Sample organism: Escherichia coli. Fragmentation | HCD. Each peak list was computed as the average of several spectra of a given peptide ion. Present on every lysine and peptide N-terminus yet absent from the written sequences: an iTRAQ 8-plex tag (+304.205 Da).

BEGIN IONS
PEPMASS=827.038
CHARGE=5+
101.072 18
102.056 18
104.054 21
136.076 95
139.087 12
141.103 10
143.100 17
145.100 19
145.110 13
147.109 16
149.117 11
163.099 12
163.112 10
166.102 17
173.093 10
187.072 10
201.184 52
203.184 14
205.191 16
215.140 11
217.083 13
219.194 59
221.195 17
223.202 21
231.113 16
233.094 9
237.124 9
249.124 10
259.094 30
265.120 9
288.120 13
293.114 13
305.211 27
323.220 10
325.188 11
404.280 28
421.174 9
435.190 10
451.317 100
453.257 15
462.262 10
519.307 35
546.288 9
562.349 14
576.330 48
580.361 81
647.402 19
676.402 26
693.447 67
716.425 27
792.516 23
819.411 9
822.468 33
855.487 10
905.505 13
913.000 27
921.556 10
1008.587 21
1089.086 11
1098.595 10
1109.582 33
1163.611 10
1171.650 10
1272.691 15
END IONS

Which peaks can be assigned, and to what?
451.317 is y1 +K | 580.361 is y2 +E | 693.447 is y3 +L | 792.516 is y4 +V | 921.556 is y5 +E | 1008.587 is y6 +S | 1171.650 is y7 +Y | 1272.691 is y8 +T | 404.280 is b1 +V | 519.307 is b2 +D | 576.330 is b3 +G | 822.468 is b5 +VF | 1109.582 is b8 +TAD | 855.487 is b11(2+) +PAK | 913.000 is b12(2+) +D | 1163.611 is b17(2+) | 562.349 is y2-H2O | 905.505 is b6-H2O | 1089.086 is b16-H2O(2+) | 145.100 is int TA-CO | 173.093 is int TA | 187.072 is int AD | 215.140 is int LT | 217.083 is int SE | 231.113 is int FT-H2O | 233.094 is int TM | 237.124 is int TY-CO | 249.124 is int FT | 265.120 is int TY | 288.120 is int TAD | 293.114 is int YE | 421.174 is int YEQ | 435.190 is int FTAD | 716.425 is int DPAK | 101.072 is immonium Q | 102.056 is immonium E | 104.054 is immonium M | 136.076 is immonium Y | 305.211 is whole tag

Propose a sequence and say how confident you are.
  VDGVFTADPAKDPTATMYEQLTYSEVLEK	confident

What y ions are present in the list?
y1, y2, y3, y4, y5, y6, y7 and y8.

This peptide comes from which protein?
Uridylate kinase (pyrH, P0A7E9), residues 167 to 195.

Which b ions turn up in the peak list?
b1, b2, b3, b5, b8, b11, b12 and b17.

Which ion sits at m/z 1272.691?
The m/z 1272.691 peak is y8, meaning the last 8 residues (TYSEVLEK), charge 1+.